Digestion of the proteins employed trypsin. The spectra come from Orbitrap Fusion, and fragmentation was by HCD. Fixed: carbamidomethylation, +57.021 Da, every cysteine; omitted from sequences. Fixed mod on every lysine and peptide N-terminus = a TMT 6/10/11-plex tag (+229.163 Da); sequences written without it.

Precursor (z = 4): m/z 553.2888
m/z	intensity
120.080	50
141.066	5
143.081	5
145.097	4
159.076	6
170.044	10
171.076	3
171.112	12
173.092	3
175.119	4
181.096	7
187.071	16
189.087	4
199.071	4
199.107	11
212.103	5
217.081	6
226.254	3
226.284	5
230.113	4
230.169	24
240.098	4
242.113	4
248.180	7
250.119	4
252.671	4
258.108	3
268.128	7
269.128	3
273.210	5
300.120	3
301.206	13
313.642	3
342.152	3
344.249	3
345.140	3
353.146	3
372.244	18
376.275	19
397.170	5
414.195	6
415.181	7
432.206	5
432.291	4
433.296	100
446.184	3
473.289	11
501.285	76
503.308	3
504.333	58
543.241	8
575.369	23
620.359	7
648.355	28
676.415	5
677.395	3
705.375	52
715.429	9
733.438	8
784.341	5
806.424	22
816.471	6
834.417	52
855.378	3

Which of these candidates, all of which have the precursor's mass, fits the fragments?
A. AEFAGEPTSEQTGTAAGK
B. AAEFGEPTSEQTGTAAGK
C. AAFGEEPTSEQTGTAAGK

B, sequence AAEFGEPTSEQTGTAAGK.

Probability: 99%
Peak annotations: imm. F (120.080); int(TG-18) (141.066); int(AA) (143.081); int(TA-28) (145.097); int(TG) (159.076); int(TS-18) (171.076); int(PT-28) (171.112); int(TA) (173.092); int(PT-18) (181.096); int(GE) (187.071); int(TS) (189.087); int(SE-18) (199.071); int(PT) (199.107); int(QT-18) (212.103); int(SE) (217.081); int(QT) (230.113); tag ion (230.169); int(EQ-18) (240.098); y_3^2 (252.671); int(EQ) (258.108); a_1 (273.210); b_1 (301.206); a_2 (344.249); int(SEQ) (345.140); b_2 (372.244); y_1 (376.275); int(EPTS) (415.181); y_2 (433.296); int(TSEQ) (446.184); a_3 (473.289); b_3 (501.285); y_3 (504.333); int(PTSEQ) (543.241); y_4 (575.369); a_4 (620.359); b_4 (648.355); y_5 (676.415); b_5 (705.375); y_6-18 (715.429); y_6 (733.438); a_6 (806.424); y_7-18 (816.471); b_6 (834.417)